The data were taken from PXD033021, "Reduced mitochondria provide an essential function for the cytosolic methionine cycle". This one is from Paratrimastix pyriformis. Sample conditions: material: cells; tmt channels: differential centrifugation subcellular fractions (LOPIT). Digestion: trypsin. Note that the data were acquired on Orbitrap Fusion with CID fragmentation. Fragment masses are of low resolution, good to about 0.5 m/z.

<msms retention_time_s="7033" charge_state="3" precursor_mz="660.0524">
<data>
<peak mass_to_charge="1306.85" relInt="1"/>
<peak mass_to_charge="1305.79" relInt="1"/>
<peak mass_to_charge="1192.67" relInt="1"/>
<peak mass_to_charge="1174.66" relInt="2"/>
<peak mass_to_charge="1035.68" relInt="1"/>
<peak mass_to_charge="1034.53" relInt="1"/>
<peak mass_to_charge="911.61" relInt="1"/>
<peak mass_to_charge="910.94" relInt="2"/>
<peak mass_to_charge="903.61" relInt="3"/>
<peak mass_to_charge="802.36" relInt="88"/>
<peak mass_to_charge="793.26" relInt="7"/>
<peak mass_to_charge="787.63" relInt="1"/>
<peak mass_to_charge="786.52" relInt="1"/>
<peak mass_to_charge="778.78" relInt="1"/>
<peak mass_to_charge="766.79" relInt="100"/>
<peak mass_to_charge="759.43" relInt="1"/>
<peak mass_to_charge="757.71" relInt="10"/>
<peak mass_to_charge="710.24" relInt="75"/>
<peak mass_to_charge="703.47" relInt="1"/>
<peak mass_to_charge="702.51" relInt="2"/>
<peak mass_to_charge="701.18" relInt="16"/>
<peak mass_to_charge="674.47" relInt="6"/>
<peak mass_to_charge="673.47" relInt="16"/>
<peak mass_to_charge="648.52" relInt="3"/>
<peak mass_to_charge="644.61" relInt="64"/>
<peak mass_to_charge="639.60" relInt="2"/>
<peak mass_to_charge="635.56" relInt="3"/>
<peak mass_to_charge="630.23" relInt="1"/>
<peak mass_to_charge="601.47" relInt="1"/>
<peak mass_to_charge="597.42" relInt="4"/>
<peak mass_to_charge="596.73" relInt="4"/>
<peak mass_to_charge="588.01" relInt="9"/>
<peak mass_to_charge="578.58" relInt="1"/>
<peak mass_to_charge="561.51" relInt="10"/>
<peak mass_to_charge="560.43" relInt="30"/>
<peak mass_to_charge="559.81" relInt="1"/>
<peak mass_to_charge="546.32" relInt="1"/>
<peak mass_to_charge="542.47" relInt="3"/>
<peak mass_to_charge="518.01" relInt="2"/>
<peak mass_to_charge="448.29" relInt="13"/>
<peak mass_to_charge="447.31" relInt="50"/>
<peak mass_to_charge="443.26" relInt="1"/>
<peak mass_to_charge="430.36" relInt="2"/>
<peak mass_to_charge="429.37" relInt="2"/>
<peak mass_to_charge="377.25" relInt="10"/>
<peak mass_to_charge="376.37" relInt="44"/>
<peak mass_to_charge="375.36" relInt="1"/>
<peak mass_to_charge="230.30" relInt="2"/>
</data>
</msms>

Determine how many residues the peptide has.
17 amino acid residues.

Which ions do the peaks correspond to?
y1 376.37
y2 447.31
y3 560.43
y4 673.47
b6 702.51
b9 903.61
b10 1034.53
b12 1192.67
b12++ 596.73
b14++ 710.24
b15++ 766.79
b16++ 802.36
y2-H2O 429.37
y3-H2O 542.47
b12-H2O++ 588.01
b13-H2O++ 644.61
b14-H2O++ 701.18
b15-H2O++ 757.71
b16-H2O++ 793.26
y1 13C 377.25
y2 13C 448.29
y3 13C 561.51

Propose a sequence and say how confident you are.
[+229.1629]-SLGGGTGSGMGTLLIAK[+229.1629]
Match confidence: very strong, 99%
Alternative assignments: none found

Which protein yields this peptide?
Tubulin beta chain (PAPYR_744, A0ABQ8UUD6), residues 138 to 154 (not unique: other genes encoding it, 1).

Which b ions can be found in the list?
b6, b9, b10, b12, b14, b15 and b16.

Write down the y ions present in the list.
y1, y2, y3 and y4.

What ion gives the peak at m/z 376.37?
The signal at m/z 376.37 is annotated y1: the last residue (K), charge 1+.